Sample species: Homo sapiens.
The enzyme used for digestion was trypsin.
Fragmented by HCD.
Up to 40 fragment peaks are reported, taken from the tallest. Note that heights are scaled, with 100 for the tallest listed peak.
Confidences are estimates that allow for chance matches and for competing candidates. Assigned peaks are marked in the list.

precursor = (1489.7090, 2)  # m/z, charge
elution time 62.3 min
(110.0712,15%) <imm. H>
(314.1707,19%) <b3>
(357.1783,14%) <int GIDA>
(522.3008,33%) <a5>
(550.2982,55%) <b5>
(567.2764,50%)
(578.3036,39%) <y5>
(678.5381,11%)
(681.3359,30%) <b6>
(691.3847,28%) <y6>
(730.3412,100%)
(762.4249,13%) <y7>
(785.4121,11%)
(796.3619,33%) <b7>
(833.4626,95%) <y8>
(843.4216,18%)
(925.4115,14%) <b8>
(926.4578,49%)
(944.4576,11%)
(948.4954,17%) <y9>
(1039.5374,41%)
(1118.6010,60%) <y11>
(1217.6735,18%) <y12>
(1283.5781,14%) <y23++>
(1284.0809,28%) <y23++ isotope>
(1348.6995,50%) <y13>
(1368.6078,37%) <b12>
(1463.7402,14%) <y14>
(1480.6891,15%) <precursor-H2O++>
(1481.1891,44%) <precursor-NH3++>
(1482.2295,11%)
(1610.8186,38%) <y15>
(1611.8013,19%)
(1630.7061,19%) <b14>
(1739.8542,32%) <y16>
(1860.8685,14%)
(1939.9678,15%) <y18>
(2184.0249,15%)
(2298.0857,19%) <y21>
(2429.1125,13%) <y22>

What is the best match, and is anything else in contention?
1) VDVVHMDENSLEFDMVGIDAAIANAFR | 99%

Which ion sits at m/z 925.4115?
What appears at m/z 925.4115 is b8, namely the first 8 residues (VDVVHMDE), charge 1+.

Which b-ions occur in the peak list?
b3, b5, b6, b7, b8, b12 and b14.

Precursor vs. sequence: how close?
By calculation the m/z is 1489.7048, which means an error of +2.8 ppm.

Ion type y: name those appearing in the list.
y5, y6, y7, y8, y9, y11, y12, y13, y14, y15, y16, y18, y21, y22 and y23.